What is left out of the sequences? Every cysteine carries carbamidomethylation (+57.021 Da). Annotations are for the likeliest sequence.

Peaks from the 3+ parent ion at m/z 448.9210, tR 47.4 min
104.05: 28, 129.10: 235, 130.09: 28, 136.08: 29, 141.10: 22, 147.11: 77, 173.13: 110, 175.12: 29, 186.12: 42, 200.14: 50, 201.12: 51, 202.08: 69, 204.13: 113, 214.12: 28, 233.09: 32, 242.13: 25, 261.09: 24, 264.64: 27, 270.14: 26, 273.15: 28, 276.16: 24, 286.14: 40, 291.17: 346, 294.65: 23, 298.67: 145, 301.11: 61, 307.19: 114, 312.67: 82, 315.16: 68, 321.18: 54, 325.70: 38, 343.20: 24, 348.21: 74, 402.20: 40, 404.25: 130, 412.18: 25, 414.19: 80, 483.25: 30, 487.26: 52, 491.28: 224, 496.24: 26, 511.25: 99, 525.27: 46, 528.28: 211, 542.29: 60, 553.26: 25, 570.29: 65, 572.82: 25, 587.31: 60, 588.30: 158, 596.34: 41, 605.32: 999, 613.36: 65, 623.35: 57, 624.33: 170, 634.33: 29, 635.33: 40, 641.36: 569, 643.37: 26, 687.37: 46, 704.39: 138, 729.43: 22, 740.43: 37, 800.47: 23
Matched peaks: 129.10: y(1)-H2O; 130.09: y(1)-NH3; 147.11: y(1); 173.13: int. SL-CO; 186.12: y(2)-H2O; 201.12: int. SL; 202.08: int. NS; 204.13: y(2); 214.12: int. VN; 264.64: b(5)^2; 273.15: y(3)-H2O; 291.17: y(3); 294.65: y(6)-NH3^2; 301.11: int. DAN; 312.67: b(6)-NH3^2; 315.16: int. KDA; 321.18: b(6)^2; 402.20: int. NSLS; 404.25: y(4); 491.28: y(5); 511.25: b(5)-NH3; 528.28: b(5); 587.31: y(6)-H2O; 588.30: y(6)-NH3; 605.32: y(6); 624.33: b(6)-NH3; 641.36: b(6); 687.37: y(7)-NH3; 704.39: y(7); 740.43: b(7)
ID: VKDANLVNSLSGK
Confidence: 99%
Alternatives: -
Mods: none; Elemental formula: C57H101N17O20; Monoisotopic mass: 1343.7409 Da; Explained intensity: 75%; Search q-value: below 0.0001

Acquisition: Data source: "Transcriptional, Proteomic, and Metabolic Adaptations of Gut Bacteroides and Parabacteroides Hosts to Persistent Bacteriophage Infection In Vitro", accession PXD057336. The peptides result from digestion with trypsin. Acquired on Orbitrap Exploris 480 with HCD.